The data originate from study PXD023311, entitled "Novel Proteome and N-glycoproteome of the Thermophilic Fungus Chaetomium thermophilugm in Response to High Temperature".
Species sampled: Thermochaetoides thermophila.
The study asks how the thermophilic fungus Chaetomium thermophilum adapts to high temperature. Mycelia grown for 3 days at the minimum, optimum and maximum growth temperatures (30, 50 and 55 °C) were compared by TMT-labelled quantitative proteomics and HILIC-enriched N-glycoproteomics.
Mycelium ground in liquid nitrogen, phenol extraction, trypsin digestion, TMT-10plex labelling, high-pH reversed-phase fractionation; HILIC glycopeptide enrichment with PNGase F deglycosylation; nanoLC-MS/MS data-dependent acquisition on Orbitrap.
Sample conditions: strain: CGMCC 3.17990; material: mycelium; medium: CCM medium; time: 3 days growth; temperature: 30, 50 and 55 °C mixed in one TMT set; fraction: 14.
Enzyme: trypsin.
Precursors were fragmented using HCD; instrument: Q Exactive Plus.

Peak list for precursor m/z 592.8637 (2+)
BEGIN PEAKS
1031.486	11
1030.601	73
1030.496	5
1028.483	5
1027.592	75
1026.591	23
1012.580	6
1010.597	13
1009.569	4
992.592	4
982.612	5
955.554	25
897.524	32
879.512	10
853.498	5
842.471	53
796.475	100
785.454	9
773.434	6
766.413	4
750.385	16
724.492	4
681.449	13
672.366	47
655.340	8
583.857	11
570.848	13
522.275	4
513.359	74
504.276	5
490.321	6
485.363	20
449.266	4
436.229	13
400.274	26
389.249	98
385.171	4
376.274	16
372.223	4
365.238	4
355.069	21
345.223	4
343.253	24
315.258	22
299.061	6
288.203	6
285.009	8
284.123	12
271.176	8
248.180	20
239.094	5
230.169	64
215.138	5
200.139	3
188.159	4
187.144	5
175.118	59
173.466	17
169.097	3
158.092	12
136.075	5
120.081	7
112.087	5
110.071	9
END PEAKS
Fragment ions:
imm(R-NH3)	112.087
y1-NH3	158.092
int(PA)	169.097
y1	175.118
int(TL-CO)	187.144
int(TL)	215.138
whole tag	230.169
y2-NH3	271.176
int(PAD)	284.123
y2	288.203
a1	315.258
b1	343.253
y3-NH3	372.223
int(PADT)	385.171
y3	389.249
b2	400.274
a3	485.363
y4	504.276
b3	513.359
parent-H2O²⁺	583.857
y6-NH3	655.340
y6	672.366
b5	681.449
y7	785.454
b6	796.475
y8	842.471
b7-H2O	879.512
b7	897.524
a8	982.612
b8-H2O	992.592
b8	1010.597
Top hit: [+229.1629]-LGLPADTLR - firm, 99%
Theoretical neutral mass: 1183.7128 Da
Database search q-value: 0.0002
From protein: Ubiquitin-like 1-activating enzyme E1A (CTHT_0025850, G0S685)
Protein positions: 296-304
Observed mass: 1183.713 Da